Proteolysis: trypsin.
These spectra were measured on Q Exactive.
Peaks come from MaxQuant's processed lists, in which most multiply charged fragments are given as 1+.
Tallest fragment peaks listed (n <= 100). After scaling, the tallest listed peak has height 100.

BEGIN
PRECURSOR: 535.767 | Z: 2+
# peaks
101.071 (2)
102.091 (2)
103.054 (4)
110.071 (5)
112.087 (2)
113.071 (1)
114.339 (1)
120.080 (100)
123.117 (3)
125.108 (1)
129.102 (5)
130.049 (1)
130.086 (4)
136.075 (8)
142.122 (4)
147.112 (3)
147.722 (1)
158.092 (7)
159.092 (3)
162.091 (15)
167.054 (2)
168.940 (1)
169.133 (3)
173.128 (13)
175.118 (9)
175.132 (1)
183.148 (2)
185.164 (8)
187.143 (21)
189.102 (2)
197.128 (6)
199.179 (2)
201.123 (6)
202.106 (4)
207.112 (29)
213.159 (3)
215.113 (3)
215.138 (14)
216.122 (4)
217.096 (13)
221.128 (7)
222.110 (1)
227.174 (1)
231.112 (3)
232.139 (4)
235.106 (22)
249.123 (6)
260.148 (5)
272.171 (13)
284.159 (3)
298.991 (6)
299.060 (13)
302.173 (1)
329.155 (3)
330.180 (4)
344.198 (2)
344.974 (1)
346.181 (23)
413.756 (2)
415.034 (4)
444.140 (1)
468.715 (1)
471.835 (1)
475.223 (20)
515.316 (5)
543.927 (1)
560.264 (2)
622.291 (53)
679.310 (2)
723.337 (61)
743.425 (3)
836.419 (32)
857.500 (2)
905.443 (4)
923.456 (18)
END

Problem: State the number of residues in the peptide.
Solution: Its length is 9 residues.

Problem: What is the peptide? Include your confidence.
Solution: FSLTFENGR
Estimated probability: 0.99
Also possible: none in contention

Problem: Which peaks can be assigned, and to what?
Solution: imm(R-NH3) = 112.087, imm(F) = 120.080, y1-NH3 = 158.092, internal SL-CO = 173.128, y1 = 175.118, internal LT-CO = 187.143, internal LT-H2O = 197.128, internal SL = 201.123, a2 = 207.112, y2-NH3 = 215.113, internal LT = 215.138, b2-H2O = 217.096, internal TF-CO = 221.128, internal TF-H2O = 231.112, y2 = 232.139, b2 = 235.106, internal TF = 249.123, y3-NH3 = 329.155, b3-H2O = 330.180, y3 = 346.181, y4 = 475.223, y5 = 622.291, y6 = 723.337, y7 = 836.419, y8-H2O = 905.443, y8 = 923.456

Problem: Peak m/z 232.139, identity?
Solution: The peak at m/z 232.139 is y2: the last 2 residues (GR), charge 1+.